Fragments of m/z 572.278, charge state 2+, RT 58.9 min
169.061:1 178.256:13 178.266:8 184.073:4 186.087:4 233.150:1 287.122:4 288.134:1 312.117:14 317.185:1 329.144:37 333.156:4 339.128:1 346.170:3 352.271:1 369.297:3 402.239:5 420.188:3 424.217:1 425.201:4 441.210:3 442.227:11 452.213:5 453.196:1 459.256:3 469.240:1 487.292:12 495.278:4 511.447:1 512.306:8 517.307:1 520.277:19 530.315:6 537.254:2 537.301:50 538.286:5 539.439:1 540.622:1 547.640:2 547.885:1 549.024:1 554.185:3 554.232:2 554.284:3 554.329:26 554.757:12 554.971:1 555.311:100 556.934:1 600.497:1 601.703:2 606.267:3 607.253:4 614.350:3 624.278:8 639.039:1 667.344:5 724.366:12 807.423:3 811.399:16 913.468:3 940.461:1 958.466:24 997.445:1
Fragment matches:
520.277  y4
667.344  y5 +F
724.366  y6 +G
811.399  y7 +S
958.466  y8 +F
186.087  b2 +GQ
333.156  b3 +F
420.188  b4 +S
624.278  b6 +GF
997.445  b9 +PFE
940.461  y8-H2O
169.061  b2-NH3
606.267  b6-H2O
607.253  b6-NH3
Interpretation: GQFSGFPFEK
Certainty: 99%
Chemical formula: C55H74N12O15
Calculated monoisotopic mass: 1142.5397 Da
Explained intensity: 21%
Backbone bonds with an ion: 6 of 9
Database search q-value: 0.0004
Protein: Protein DEK (DEK, P35659)
Protein positions: 128-137
Protein's organism: Homo sapiens
Measured neutral mass: 1142.541 Da
Order not shown by the fragments: G1-Q2, P7-E9

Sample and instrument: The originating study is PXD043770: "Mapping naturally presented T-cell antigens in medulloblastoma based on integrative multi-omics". Sample species: Homo sapiens. Sample details: material: brain tumor tissue; clinical group: medulloblastoma; extract: HLA class I immunoprecipitation (W6/32). Protease treatment was omitted before the peptides were measured. Spectra were recorded on Orbitrap Fusion Lumos using CID fragmentation.